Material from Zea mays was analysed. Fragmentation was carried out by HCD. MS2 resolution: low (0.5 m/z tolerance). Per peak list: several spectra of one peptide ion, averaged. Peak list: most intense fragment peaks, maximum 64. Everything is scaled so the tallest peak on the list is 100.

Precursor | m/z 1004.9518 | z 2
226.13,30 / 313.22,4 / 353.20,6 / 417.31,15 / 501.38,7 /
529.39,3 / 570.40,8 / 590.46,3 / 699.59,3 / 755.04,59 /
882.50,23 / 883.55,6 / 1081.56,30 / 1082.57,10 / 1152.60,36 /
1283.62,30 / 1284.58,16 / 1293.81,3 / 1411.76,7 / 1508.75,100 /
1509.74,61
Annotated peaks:
417.31: y4
882.50: y8
1081.56: y10
1152.60: y11
1283.62: y12
1411.76: y13
1508.75: y14
755.04: y14²⁺
501.38: b5
226.13: b2-H2O
313.22: b3-H2O
570.40: a6
1082.57: y10 isotope
1284.58: y12 isotope
1509.74: y14 isotope
Rank 1: ENSGLPQMAQAC(+57.02)YAAAGNR, fairly confident, 90%
Mods: carbamidomethylation on C12
Molecular formula: C81H129N27O29S2